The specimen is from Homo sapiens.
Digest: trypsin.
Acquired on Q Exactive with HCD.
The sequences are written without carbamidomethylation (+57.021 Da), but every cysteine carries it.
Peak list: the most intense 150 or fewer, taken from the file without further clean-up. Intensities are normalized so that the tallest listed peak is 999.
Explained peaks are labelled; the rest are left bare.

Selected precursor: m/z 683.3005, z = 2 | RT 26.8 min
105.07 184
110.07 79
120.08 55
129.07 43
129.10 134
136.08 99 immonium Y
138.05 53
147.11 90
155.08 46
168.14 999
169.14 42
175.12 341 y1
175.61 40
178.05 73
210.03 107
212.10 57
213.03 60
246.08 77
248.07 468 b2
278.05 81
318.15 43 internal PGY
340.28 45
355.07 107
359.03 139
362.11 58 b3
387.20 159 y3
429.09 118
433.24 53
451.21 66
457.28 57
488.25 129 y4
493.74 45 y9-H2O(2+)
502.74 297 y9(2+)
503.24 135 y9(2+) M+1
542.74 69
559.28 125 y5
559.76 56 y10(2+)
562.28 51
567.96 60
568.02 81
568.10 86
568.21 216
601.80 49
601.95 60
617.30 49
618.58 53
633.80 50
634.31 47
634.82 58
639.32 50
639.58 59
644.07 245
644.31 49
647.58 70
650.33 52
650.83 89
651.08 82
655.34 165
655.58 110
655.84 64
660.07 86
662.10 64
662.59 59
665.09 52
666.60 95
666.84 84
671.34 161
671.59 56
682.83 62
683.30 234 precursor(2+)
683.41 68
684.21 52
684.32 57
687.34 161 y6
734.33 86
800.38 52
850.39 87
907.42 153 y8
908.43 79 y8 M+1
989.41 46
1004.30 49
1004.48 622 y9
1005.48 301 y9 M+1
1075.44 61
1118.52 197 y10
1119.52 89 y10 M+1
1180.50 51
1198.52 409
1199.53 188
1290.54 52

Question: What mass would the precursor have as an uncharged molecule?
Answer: The calculation (m/z − 1.00728) × 2 returns 1364.586 Da.

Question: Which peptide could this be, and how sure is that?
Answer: SCNPGYQATPDR (near certain)

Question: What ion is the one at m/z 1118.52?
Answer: m/z 1118.52 = y10; the last 10 residues (NPGYQATPDR), charge 1+.

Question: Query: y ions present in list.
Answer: y1, y3, y4, y5, y6, y8, y9 and y10.

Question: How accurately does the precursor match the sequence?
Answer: Expected m/z 683.2962; deviation +6.2 ppm.

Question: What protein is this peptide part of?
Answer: Fibrillin-2 (FBN2, P35556), residues 1226 to 1237.